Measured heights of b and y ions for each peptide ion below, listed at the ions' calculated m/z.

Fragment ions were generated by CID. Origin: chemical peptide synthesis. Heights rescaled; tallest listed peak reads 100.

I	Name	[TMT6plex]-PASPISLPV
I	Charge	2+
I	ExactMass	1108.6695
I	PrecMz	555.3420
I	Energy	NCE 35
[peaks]
215.139[49.0%] [y2],328.223[2.0%] [y3],415.255[2.0%] [y4],485.292[2.0%] [b3]
625.392[1.0%] [y6],695.429[4.0%] [b5],782.461[3.0%] [b6],783.461[1.0%] [y8]
895.545[100.0%] [b7]

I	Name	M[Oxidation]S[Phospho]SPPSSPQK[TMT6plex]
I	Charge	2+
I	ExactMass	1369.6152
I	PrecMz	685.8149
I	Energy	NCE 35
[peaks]
315.041[4.0%] [b2],376.276[14.0%] [y1],402.073[3.0%] [b3],436.756[1.0%] [y6++]
485.282[100.0%] [y7++],499.126[2.0%] [b4],504.334[2.0%] [y2],528.798[11.0%] [y8++]
596.179[3.0%] [b5],601.387[59.0%] [y3],612.297[3.0%] [y9++],688.419[1.0%] [y4]
770.243[6.0%] [b7],775.451[3.0%] [y5],872.504[8.0%] [y6],969.557[27.0%] [y7]
995.354[2.0%] [b9],1056.589[1.0%] [y8]

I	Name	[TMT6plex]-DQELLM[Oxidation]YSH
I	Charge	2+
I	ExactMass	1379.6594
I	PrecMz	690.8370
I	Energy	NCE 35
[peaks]
243.109[21.7%] [y2],345.197[34.8%] [b1],390.191[8.7%] [y6++],406.172[21.7%] [y3]
454.713[4.3%] [y7++],473.256[21.7%] [b2],518.742[13.0%] [y8++],553.208[30.4%] [y4]
602.298[39.1%] [b3],666.292[65.2%] [y5],715.382[56.5%] [b4],779.376[17.4%] [y6]
828.466[87.0%] [b5],908.418[26.1%] [y7],975.502[56.5%] [b6],1036.477[8.7%] [y8]
1138.565[52.2%] [b7],1225.597[100.0%] [b8]

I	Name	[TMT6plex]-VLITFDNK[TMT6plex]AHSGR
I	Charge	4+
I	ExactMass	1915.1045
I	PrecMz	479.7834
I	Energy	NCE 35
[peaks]
175.119[10.0%] [y1],176.428[1.0%] [y5+++],228.619[10.0%] [y4++],232.140[2.0%] [y2]
264.138[5.0%] [y5++],295.514[5.0%] [y6+++],319.172[26.0%] [y3],329.239[14.0%] [b1]
333.528[59.0%] [y7+++],371.870[13.0%] [y8+++],420.893[33.0%] [y9+++],442.323[59.0%] [b2]
454.576[56.0%] [y10+++],456.231[38.0%] [y4],492.270[16.0%] [y11+++],499.788[32.0%] [y7++]
527.268[32.0%] [y5],529.965[5.0%] [y12+++],533.320[17.0%] [b10+++],555.407[61.0%] [b3]
557.302[100.0%] [y8++],562.331[10.0%] [b11+++],581.338[8.0%] [b12+++],630.836[94.0%] [y9++]
656.454[40.0%] [b4],681.360[62.0%] [y10++],695.429[18.0%] [b8++],730.948[26.0%] [b9++]
737.902[2.0%] [y11++],794.444[3.0%] [y12++],799.477[1.0%] [b10++],803.523[8.0%] [b5]
918.550[18.0%] [b6]

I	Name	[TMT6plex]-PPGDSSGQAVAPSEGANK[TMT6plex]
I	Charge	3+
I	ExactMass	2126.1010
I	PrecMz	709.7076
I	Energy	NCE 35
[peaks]
309.692[4.3%] [y4++],376.276[13.0%] [y1],466.256[78.2%] [y7++],490.319[26.1%] [y2]
501.775[39.1%] [y8++],551.309[13.0%] [y9++],561.356[8.7%] [y3],586.827[8.7%] [y10++]
596.324[8.7%] [b4],618.377[34.8%] [y4],650.857[4.3%] [y11++],679.367[21.7%] [y12++]
683.356[26.1%] [b5],747.420[8.7%] [y5],827.410[8.7%] [b7],834.452[8.7%] [y6]
931.505[100.0%] [y7],955.468[13.0%] [b8],1002.542[34.8%] [y8],1026.505[13.0%] [b9]
1101.610[4.3%] [y9],1125.574[30.4%] [b10],1196.611[47.8%] [b11],1293.664[13.0%] [b12]

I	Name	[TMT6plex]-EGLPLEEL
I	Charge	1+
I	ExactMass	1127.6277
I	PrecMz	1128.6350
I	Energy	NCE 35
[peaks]
359.213[12.0%] [b1],416.234[25.0%] [b2],529.318[87.0%] [b3],600.324[18.0%] [y5]
626.371[9.0%] [b4],713.408[2.0%] [y6],739.455[29.0%] [b5],770.429[1.0%] [y7]
868.498[60.0%] [b6],997.540[100.0%] [b7]

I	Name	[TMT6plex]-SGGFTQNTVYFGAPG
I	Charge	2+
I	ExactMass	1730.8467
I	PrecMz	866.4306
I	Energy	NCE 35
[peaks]
301.151[2.5%] [y4],448.219[5.0%] [y5],578.314[5.0%] [b4],611.282[15.0%] [y6]
679.361[5.0%] [b5],710.351[2.5%] [y7],807.420[10.0%] [b6],811.398[2.5%] [y8]
921.463[5.0%] [b7],1022.510[5.0%] [b8],1121.579[57.5%] [b9],1284.642[20.0%] [b10]
1431.711[15.0%] [b11],1488.732[2.5%] [b12],1559.769[100.0%] [b13]

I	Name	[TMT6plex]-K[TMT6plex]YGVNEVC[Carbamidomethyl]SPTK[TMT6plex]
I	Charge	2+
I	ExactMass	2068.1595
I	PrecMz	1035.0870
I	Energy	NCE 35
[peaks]
376.276[34.0%] [y1],477.323[7.0%] [y2],574.376[100.0%] [y3],575.337[31.0%] [b6++]
587.428[86.0%] [b1],624.871[9.0%] [b7++],631.834[2.0%] [y9++],660.345[3.0%] [y10++]
661.408[68.0%] [y4],704.887[10.0%] [b8++],748.403[10.0%] [b9++],750.491[39.0%] [b2]
796.929[2.0%] [b10++],807.513[32.0%] [b3],821.439[70.0%] [y5],847.453[6.0%] [b11++]
906.581[42.0%] [b4],920.507[77.0%] [y6],1020.624[27.0%] [b5],1049.550[15.0%] [y7]
1149.667[89.0%] [b6],1163.593[52.0%] [y8],1248.735[61.0%] [b7],1262.661[10.0%] [y9]
1319.683[50.0%] [y10],1408.766[34.0%] [b8],1482.746[69.0%] [y11],1495.798[45.0%] [b9]
1693.898[17.0%] [b11]

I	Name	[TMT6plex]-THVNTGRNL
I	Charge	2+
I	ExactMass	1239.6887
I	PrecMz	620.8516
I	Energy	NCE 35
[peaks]
230.137[21.0%] [y4++],246.145[2.0%] [y2],331.218[19.0%] [b1],341.198[3.0%] [b4++]
387.217[1.0%] [y7++],391.722[3.0%] [b5++],402.246[6.0%] [y3],420.232[6.0%] [b6++]
455.746[10.0%] [y8++],459.267[14.0%] [y4],468.277[26.0%] [b2],498.283[79.0%] [b7++]
555.304[100.0%] [b8++],560.315[17.0%] [y5],567.345[29.0%] [b3],674.358[24.0%] [y6]
681.388[17.0%] [b4],773.426[29.0%] [y7],782.436[11.0%] [b5],839.457[6.0%] [b6]
910.485[50.0%] [y8]

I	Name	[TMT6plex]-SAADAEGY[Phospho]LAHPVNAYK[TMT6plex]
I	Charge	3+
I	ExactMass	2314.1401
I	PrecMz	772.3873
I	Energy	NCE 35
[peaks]
317.202[2.0%] [b1],376.276[7.0%] [y1],388.239[2.0%] [b2],459.276[3.0%] [b3]
460.774[6.0%] [y6++],529.303[6.0%] [y7++],539.339[12.0%] [y2],564.822[2.0%] [y8++]
574.303[25.0%] [b4],610.376[9.0%] [y3],621.364[2.0%] [y9++],645.341[6.0%] [b5]
698.311[46.0%] [b11++],724.419[20.0%] [y4],742.879[2.0%] [y10++],746.837[13.0%] [b12++]
774.383[2.0%] [b6],796.371[7.0%] [b13++],823.488[9.0%] [y5],831.405[8.0%] [b7]
853.393[10.0%] [b14++],871.429[22.0%] [y13++],888.911[8.0%] [b15++],920.540[100.0%] [y6]
928.943[3.0%] [y14++],964.461[2.0%] [y15++],970.443[4.0%] [b16++],999.980[1.0%] [y16++]
1057.599[5.0%] [y7],1074.434[11.0%] [b8],1128.636[2.0%] [y8],1187.518[8.0%] [b9]
1241.720[2.0%] [y9],1258.555[32.0%] [b10],1395.614[4.0%] [b11]

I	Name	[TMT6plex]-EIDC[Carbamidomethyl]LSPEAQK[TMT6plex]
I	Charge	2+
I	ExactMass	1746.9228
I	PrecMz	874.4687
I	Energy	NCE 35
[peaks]
359.213[18.0%] [b1],376.276[17.0%] [y1],444.753[4.0%] [y6++],472.297[13.0%] [b2]
504.334[12.0%] [y2],575.371[33.0%] [y3],587.324[100.0%] [b3],704.414[5.0%] [y4]
747.354[22.0%] [b4],801.467[80.0%] [y5],860.439[24.0%] [b5],888.499[36.0%] [y6]
947.471[48.0%] [b6],1001.583[12.0%] [y7],1161.614[84.0%] [y8],1173.566[24.0%] [b8]
1244.603[8.0%] [b9],1276.641[18.0%] [y9],1372.662[11.0%] [b10],1389.724[15.0%] [y10]

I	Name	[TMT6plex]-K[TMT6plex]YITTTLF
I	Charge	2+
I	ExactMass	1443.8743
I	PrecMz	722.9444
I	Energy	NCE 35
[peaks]
279.170[2.0%] [y2],482.815[18.0%] [b4++],533.339[22.0%] [b5++],583.863[100.0%] [b6++]
587.428[8.0%] [b1],640.405[78.0%] [b7++],695.397[13.0%] [y6],750.491[3.0%] [b2]
863.576[9.0%] [b3],964.623[6.0%] [b4],1065.671[4.0%] [b5],1166.719[4.0%] [b6]

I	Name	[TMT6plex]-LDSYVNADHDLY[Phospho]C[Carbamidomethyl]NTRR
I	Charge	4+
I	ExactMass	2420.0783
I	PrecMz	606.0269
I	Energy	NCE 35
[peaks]
175.119[1.0%] [y1],216.638[4.0%] [y3++],273.659[2.0%] [y4++],317.129[1.0%] [y6+++]
331.220[3.0%] [y2],343.254[6.0%] [b1],353.674[4.0%] [y5++],393.166[1.0%] [y8+++]
432.268[1.0%] [y3],438.852[45.0%] [y9+++],458.281[17.0%] [b2],475.189[9.0%] [y6++]
477.194[12.0%] [y10+++],500.873[13.0%] [y11+++],531.731[63.0%] [y7++],538.887[28.0%] [y12+++]
545.313[52.0%] [b3],546.311[15.0%] [y4],571.910[30.0%] [y13+++],589.245[53.0%] [y8++]
622.809[6.0%] [b9++],626.265[5.0%] [y14+++],655.275[9.0%] [y15+++],657.774[64.0%] [y9++]
680.323[24.0%] [b10++],693.618[4.0%] [y16+++],706.341[15.0%] [y5],708.377[100.0%] [b4]
715.288[39.0%] [y10++],736.865[7.0%] [b11++],749.663[31.0%] [b16+++],750.806[44.0%] [y11++]
807.445[76.0%] [b5],857.362[18.0%] [y13++],858.379[10.0%] [b12++],921.488[10.0%] [b6]
938.395[2.0%] [b13++],949.371[3.0%] [y6],982.409[2.0%] [y15++],992.525[4.0%] [b7]
995.416[1.0%] [b14++],1039.923[2.0%] [y16++],1045.940[1.0%] [b15++],1062.455[4.0%] [y7]
1107.552[10.0%] [b8]

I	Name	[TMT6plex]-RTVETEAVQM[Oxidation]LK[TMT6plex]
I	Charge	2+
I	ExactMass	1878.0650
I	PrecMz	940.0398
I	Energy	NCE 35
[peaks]
376.276[47.1%] [y1],386.271[19.1%] [b1],487.319[7.4%] [b2],489.360[23.5%] [y2]
558.317[10.3%] [b8++],586.387[10.3%] [b3],622.346[11.8%] [b9++],636.395[14.7%] [y3]
647.350[2.9%] [y9++],695.864[20.6%] [b10++],696.884[4.4%] [y10++],715.430[100.0%] [b4]
747.408[7.4%] [y11++],752.406[11.8%] [b11++],764.454[23.5%] [y4],816.478[33.8%] [b5]
863.522[23.5%] [y5],945.520[30.9%] [b6],1016.557[14.7%] [b7],1063.602[8.8%] [y7]
1115.626[55.9%] [b8],1164.650[52.9%] [y8],1243.684[45.6%] [b9],1293.692[7.4%] [y9]
1390.720[10.3%] [b10],1392.761[8.8%] [y10],1493.808[13.2%] [y11],1503.804[26.5%] [b11]